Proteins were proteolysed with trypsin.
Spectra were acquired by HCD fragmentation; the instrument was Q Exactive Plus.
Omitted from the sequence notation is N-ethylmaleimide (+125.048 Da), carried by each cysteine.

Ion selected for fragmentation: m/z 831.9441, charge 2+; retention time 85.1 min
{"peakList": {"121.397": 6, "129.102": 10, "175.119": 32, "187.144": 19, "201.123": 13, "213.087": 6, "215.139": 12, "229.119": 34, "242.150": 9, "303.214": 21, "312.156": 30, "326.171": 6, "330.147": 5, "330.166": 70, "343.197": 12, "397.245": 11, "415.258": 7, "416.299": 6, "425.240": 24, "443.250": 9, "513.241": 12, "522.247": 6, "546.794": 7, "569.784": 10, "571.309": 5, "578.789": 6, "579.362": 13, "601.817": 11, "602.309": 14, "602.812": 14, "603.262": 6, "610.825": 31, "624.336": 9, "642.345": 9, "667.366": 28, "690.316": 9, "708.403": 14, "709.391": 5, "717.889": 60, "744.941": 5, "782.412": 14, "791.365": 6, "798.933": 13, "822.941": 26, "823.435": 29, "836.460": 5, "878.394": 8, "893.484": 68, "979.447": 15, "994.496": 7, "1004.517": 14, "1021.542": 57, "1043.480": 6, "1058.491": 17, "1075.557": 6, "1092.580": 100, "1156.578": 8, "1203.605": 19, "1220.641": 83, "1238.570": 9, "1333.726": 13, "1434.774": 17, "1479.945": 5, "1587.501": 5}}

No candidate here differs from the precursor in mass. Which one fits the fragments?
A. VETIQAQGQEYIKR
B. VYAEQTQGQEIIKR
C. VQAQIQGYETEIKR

A fits best.

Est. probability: 99%
Peak labels: [(175.119, "y1"), (187.144, "internal TI-CO"), (201.123, "a2"), (215.139, "internal TI"), (229.119, "b2"), (242.150, "internal IQ"), (303.214, "y2"), (312.156, "b3-H2O"), (330.166, "b3"), (343.197, "internal TIQ"), (415.258, "a4"), (416.299, "y3"), (425.240, "b4-H2O"), (443.250, "b4"), (546.794, "y9^2"), (571.309, "b5"), (579.362, "y4"), (601.817, "y10-H2O^2"), (602.309, "y10-NH3^2"), (602.812, "y10-NH3^2+i"), (610.825, "y10^2"), (624.336, "b6-H2O"), (642.345, "b6"), (667.366, "y11^2"), (708.403, "y5"), (717.889, "y12^2"), (782.412, "y13^2"), (822.941, "precursor-H2O^2"), (823.435, "precursor-NH3^2"), (836.460, "y6"), (893.484, "y7"), (1004.517, "y8-NH3"), (1021.542, "y8"), (1075.557, "y9-NH3"), (1092.580, "y9"), (1203.605, "y10-NH3"), (1220.641, "y10"), (1333.726, "y11"), (1434.774, "y12")]